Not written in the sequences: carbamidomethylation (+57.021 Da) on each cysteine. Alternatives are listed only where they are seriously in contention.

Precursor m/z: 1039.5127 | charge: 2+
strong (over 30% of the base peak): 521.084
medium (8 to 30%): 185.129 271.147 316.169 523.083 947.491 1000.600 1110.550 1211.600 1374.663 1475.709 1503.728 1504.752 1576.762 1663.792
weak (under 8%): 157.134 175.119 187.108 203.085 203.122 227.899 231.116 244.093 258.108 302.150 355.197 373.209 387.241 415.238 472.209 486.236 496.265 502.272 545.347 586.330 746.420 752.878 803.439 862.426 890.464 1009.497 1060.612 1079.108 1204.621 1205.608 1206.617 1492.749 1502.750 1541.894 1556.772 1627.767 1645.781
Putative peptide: LAMVSTTYTYGSGSNSGLLR (high)
PTMs: none | Elemental formula: C89H144N24O31S | Precursor error: -2.0 ppm | Matched intensity: 46% | Protein match: Lipoprotein (MXAN_0962, Q1DDQ0) | Position in protein: 688-707 | Taxon: Myxococcus xanthus
Peak assignments: 157.134 a(2); 175.119 y(1); 185.129 b(2); 187.108 int VS; 203.085 int AM; 203.122 int MV-28; 231.116 int MV; 316.169 b(3); 387.241 a(4); 415.238 b(4); 502.272 b(5); 545.347 y(5); 746.420 y(7); 803.439 y(8); 890.464 y(9); 947.491 y(10); 1110.550 y(11); 1211.600 y(12); 1374.663 y(13); 1475.709 y(14); 1576.762 y(15); 1645.781 y(16)-18; 1663.792 y(16)

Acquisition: The sample was obtained from Myxococcus xanthus DK 1622. Sample details: strain: DK1622 derivative. Proteolysis: trypsin. These spectra were measured on Q Exactive.